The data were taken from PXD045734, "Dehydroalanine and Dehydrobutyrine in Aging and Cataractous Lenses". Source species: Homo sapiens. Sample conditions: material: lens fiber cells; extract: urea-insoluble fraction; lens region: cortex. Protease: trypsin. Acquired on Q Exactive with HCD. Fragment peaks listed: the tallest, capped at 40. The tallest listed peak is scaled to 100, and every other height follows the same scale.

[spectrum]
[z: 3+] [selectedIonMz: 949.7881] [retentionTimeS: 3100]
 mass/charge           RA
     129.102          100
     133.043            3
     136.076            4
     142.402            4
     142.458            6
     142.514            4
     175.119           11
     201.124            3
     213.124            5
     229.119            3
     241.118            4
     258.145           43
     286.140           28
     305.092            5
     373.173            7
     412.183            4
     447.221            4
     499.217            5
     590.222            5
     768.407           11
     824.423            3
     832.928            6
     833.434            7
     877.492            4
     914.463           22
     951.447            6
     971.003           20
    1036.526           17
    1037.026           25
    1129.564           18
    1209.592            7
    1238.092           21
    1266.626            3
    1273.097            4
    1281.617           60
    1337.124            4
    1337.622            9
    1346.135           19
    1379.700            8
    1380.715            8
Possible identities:
  (cam)-VESGC(cam)WMLYERPNYQGQQYLLR (favoured, 80%)
  something else (outside chance, 20%)
Precursor neutral mass: 2846.342 Da
Peak assignments: 175.119: y1; 877.492: y7; 1379.700: y11; 768.407: y12^2; 832.928: y13^2; 914.463: y14^2; 971.003: y15^2; 1036.526: y16^2; 1129.564: y17^2; 1209.592: y18^2; 1238.092: y19^2; 1281.617: y20^2; 1346.135: y21^2; 286.140: b2; 373.173: b3; 590.222: b5; 1337.124: b21^2; 824.423: y13-NH3^2; 1273.097: y20-NH3^2; 1337.622: y21-NH3^2; 412.183: b4-H2O; 129.102: a1; 258.145: a2; 305.092: int. SGC(cam); 133.043: C(cam) immonium; 136.076: Y immonium; 833.434: y13^2 13C; 1037.026: y16^2 13C; 1380.715: y11 13C